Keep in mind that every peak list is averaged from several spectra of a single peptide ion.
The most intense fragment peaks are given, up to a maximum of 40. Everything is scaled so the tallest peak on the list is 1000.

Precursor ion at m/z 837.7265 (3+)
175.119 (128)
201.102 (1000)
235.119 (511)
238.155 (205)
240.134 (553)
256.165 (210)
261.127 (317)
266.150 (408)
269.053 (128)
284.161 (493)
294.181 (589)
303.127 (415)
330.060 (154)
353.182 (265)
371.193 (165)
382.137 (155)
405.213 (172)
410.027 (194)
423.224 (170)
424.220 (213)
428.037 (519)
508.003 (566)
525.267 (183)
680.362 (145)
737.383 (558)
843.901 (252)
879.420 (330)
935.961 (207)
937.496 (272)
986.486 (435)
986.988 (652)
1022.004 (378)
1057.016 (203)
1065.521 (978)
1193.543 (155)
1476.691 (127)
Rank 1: S(ph)TLSATLAGREDYEVTGGTVEFK, low; or ST(ph)LSATLAGREDYEVTGGTVEFK, low
Protein match: Probable ATP-dependent transporter SufC (sufC, P77499)
Position in protein: 41-63
Species: Escherichia coli
Peak identities (first sequence): [(269.05, "b2"), (284.16, "b3-H3PO4"), (294.18, "y2"), (371.19, "b4-H3PO4"), (382.14, "b3"), (405.21, "y3-H2O"), (423.22, "y3"), (680.36, "y6"), (737.38, "y7"), (843.90, "y15 2+"), (879.42, "y16 2+"), (935.96, "y17 2+"), (937.50, "y9"), (986.49, "y18 2+"), (986.99, "y18 2+ isotope"), (1022.00, "y19 2+"), (1057.02, "y20-NH3 2+"), (1065.52, "y20 2+"), (1476.69, "b14-H3PO4")]

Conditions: Sample from Escherichia coli. Method used for fragmentation: HCD.